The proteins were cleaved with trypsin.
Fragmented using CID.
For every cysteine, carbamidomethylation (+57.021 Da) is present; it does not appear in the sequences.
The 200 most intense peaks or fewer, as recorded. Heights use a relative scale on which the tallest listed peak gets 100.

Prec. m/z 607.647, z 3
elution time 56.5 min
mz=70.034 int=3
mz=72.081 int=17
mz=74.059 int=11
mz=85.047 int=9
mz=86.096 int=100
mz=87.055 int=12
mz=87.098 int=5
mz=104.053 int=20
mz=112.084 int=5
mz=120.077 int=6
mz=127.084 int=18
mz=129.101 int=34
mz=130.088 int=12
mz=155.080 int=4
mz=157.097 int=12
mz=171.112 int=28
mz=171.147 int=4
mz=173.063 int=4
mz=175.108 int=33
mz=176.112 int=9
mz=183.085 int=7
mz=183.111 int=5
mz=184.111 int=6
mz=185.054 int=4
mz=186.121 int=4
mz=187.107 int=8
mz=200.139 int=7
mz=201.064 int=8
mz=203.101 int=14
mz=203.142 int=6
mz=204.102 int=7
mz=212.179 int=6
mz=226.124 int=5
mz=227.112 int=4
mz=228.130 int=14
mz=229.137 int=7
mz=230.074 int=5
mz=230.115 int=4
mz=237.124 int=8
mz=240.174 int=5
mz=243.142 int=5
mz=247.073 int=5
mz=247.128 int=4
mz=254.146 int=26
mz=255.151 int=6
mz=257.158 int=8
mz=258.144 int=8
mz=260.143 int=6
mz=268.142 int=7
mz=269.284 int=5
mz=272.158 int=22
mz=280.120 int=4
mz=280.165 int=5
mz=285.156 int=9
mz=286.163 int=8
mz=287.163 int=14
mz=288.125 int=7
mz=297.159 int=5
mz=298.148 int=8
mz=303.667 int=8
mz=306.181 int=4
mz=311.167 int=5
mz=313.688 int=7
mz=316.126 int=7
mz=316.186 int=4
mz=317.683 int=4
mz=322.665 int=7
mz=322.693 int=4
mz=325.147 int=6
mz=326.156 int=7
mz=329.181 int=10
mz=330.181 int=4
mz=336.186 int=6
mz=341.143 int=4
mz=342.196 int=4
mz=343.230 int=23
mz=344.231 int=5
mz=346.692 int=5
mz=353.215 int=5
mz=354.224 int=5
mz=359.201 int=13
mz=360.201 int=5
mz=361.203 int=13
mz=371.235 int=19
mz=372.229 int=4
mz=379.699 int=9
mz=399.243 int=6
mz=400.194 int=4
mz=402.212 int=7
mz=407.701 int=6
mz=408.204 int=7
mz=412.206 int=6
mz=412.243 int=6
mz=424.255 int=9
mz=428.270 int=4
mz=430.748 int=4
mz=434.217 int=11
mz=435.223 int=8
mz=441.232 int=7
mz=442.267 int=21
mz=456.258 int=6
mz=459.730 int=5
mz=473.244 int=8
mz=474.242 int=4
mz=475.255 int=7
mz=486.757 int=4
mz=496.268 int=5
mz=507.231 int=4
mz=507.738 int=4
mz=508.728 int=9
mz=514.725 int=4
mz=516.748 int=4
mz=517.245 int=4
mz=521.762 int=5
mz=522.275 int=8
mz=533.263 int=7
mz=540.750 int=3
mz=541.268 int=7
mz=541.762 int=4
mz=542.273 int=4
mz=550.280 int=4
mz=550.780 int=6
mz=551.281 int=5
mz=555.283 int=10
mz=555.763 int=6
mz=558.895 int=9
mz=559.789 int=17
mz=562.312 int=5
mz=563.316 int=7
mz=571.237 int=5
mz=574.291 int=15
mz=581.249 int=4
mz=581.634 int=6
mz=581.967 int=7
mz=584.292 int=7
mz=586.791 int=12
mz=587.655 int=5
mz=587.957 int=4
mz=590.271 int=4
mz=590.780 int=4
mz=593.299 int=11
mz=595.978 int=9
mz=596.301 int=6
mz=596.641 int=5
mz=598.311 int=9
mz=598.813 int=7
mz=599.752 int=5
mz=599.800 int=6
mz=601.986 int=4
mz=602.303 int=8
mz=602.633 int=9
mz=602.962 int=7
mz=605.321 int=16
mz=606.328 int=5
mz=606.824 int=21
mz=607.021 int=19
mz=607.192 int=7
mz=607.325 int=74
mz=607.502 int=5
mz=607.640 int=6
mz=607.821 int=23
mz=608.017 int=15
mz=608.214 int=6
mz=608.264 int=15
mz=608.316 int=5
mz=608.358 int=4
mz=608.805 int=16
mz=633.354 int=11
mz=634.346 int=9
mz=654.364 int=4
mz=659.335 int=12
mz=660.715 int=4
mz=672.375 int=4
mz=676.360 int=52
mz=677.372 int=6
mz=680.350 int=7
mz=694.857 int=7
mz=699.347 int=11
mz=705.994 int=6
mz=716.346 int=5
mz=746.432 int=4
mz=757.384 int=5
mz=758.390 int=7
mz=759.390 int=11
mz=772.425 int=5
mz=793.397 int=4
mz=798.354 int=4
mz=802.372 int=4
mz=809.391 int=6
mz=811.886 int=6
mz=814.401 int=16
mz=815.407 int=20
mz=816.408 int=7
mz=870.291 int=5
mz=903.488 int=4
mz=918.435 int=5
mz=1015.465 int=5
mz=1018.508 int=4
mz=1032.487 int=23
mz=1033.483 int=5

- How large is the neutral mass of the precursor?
  1819.919 Da, the result of (m/z minus 1.00728) times 3.

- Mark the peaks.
  m/z 74.059: y1^2 +K
m/z 434.217: y4 +ETG
m/z 605.321: y5 +K(carb)
m/z 676.360: y6 +A
m/z 903.488: y8 +NI
m/z 1018.508: y9 +D
m/z 680.350: y12^2 +PLM
m/z 203.101: b2 +TT
m/z 672.375: b6
m/z 402.212: b7^2 +M
m/z 918.435: b8 +D
m/z 459.730: b8^2
m/z 1032.487: b9 +N
m/z 516.748: b9^2
m/z 809.391: b14^2
m/z 129.101: y1-H2O
m/z 130.088: y1-NH3
m/z 186.121: y2-H2O
m/z 187.107: y2-NH3
m/z 659.335: y6-NH3
m/z 772.425: y7-NH3
m/z 316.126: b3-H2O
m/z 541.268: b5-H2O
m/z 654.364: b6-H2O
m/z 1015.465: b9-NH3
m/z 599.800: b11-H2O^2
m/z 175.108: a2
m/z 607.640: prec^3
m/z 86.096: imm. L/I
m/z 87.055: imm. N
m/z 104.053: imm. M
m/z 87.098: imm. L/I isotope
m/z 176.112: a2 isotope
m/z 542.273: b5-H2O isotope
m/z 606.328: y5 isotope
m/z 1033.483: b9 isotope

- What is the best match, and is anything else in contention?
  {"TTMKPLMDNIAK(carb)ETGK": 0.85, "anything else": 0.15}

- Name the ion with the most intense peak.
  The signal at m/z 86.096 is annotated imm. L/I: the immonium ion of leucine or isoleucine.